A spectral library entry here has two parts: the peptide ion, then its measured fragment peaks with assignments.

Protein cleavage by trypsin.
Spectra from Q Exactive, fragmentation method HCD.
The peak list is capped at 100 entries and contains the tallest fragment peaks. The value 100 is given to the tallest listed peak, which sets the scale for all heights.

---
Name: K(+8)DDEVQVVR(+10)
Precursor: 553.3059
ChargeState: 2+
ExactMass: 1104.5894
ions:
  - [101.072, 36, "Imm-Q"]
  - [108.119, 8]
  - [110.072, 7]
  - [120.081, 7]
  - [120.095, 5]
  - [127.087, 5]
  - [129.066, 7]
  - [129.103, 42]
  - [136.076, 5]
  - [137.117, 100]
  - [155.082, 5]
  - [155.127, 18]
  - [157.097, 15]
  - [175.119, 5]
  - [178.054, 5]
  - [183.077, 4]
  - [185.128, 37, "y1"]
  - [187.145, 7]
  - [200.104, 16]
  - [215.140, 19]
  - [226.165, 15]
  - [228.135, 5]
  - [234.135, 4, "b2-H2O"]
  - [235.108, 6]
  - [239.095, 4]
  - [252.143, 12, "b2"]
  - [284.197, 5, "y2"]
  - [285.157, 5]
  - [328.225, 5]
  - [339.248, 4]
  - [342.176, 4]
  - [360.106, 4, "int. DDE"]
  - [367.170, 6, "b3"]
  - [368.884, 5]
  - [382.706, 17]
  - [466.241, 6]
  - [511.322, 15, "y4"]
  - [544.294, 34, "precursor-H2O^2"]
  - [610.391, 27, "y5"]
  - [667.349, 17]
  - [739.443, 24]
  - [740.435, 5]
  - [764.398, 16]
  - [821.428, 36]
  - [822.419, 18]
  - [854.461, 34, "y7"]
  - [968.472, 5]
  - [969.488, 81, "y8"]
Estimated confidence: 0.99

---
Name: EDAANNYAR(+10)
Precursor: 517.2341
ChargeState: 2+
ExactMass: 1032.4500
ions:
  - [101.071, 26]
  - [102.056, 43, "a1"]
  - [110.072, 31]
  - [112.088, 7]
  - [115.087, 7]
  - [116.071, 7]
  - [129.103, 61]
  - [131.118, 22]
  - [136.076, 100, "Imm-Y"]
  - [137.117, 39]
  - [140.070, 6]
  - [141.066, 6]
  - [142.098, 7]
  - [143.083, 8]
  - [147.114, 7]
  - [155.082, 6]
  - [155.127, 9]
  - [158.093, 21]
  - [159.077, 9]
  - [160.042, 10]
  - [167.092, 9]
  - [171.149, 8]
  - [173.128, 7]
  - [175.120, 58]
  - [178.053, 10]
  - [181.061, 30]
  - [185.128, 70, "y1"]
  - [185.165, 32]
  - [186.088, 8]
  - [187.072, 11]
  - [189.086, 10]
  - [195.088, 28]
  - [199.072, 26]
  - [201.124, 10]
  - [210.025, 7]
  - [211.119, 9]
  - [213.088, 9]
  - [213.162, 9]
  - [217.083, 26, "a2"]
  - [222.088, 11]
  - [227.067, 30, "b2-H2O"]
  - [229.094, 7]
  - [239.115, 63]
  - [242.151, 30]
  - [245.077, 38, "b2"]
  - [252.099, 27]
  - [254.968, 8]
  - [256.164, 29, "y2"]
  - [257.160, 11]
  - [258.164, 13]
  - [265.118, 28]
  - [270.108, 12]
  - [287.903, 11]
  - [292.655, 29]
  - [293.113, 11]
  - [298.104, 43, "b3-H2O"]
  - [306.964, 7]
  - [314.877, 8]
  - [316.115, 11, "b3"]
  - [323.133, 7]
  - [341.147, 7]
  - [345.167, 7]
  - [416.156, 12]
  - [419.229, 29, "y3"]
  - [421.837, 8]
  - [446.692, 8]
  - [462.709, 8]
  - [463.190, 8, "int. ANNY"]
  - [468.702, 8]
  - [470.199, 8]
  - [499.307, 9]
  - [533.270, 35, "y4"]
  - [584.304, 21]
  - [604.306, 26]
  - [630.288, 12, "y5-NH3"]
  - [641.318, 24]
  - [647.315, 79, "y5"]
  - [648.308, 22]
  - [669.356, 8]
  - [718.350, 50, "y6"]
  - [742.367, 28]
  - [789.382, 45, "y7"]
Estimated confidence: 0.99

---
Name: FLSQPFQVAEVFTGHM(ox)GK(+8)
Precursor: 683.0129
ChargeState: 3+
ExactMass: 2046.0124
ions:
  - [101.072, 19, "Imm-Q"]
  - [102.056, 10, "Imm-E"]
  - [105.066, 6]
  - [110.072, 10, "Imm-H"]
  - [120.081, 100, "Imm-F"]
  - [129.066, 5]
  - [129.103, 5]
  - [136.076, 14]
  - [137.117, 11, "y1-H2O"]
  - [143.118, 3]
  - [155.127, 3, "y1"]
  - [157.134, 4]
  - [173.129, 4, "int. LS-CO"]
  - [181.061, 3]
  - [185.128, 15]
  - [185.166, 5]
  - [187.145, 9]
  - [195.952, 3]
  - [199.182, 3]
  - [201.124, 6, "int. LS"]
  - [213.160, 9]
  - [215.138, 5]
  - [216.098, 15, "int. SQ"]
  - [217.134, 14, "int. PF-CO"]
  - [228.135, 4, "int. QV"]
  - [233.165, 52, "a2"]
  - [245.129, 13, "int. PF"]
  - [261.160, 17, "b2"]
  - [296.802, 3]
  - [359.028, 5]
  - [359.182, 4, "y3"]
  - [373.188, 30, "int. QPF"]
  - [429.088, 3]
  - [472.257, 6, "int. PFQV"]
  - [476.248, 3, "b4"]
  - [484.220, 3]
  - [553.259, 5, "y5"]
  - [590.313, 3, "y6-CH4SO"]
  - [654.310, 9, "y6"]
  - [669.333, 4]
  - [677.662, 3]
  - [677.999, 5]
  - [688.337, 4]
  - [737.375, 5, "y7-CH4SO"]
  - [786.396, 9, "y14^2"]
  - [787.393, 10]
  - [801.374, 13, "y7"]
  - [916.844, 4]
  - [969.501, 4]
  - [1029.478, 4, "y9"]
  - [1100.517, 10, "y10"]
Estimated confidence: 0.99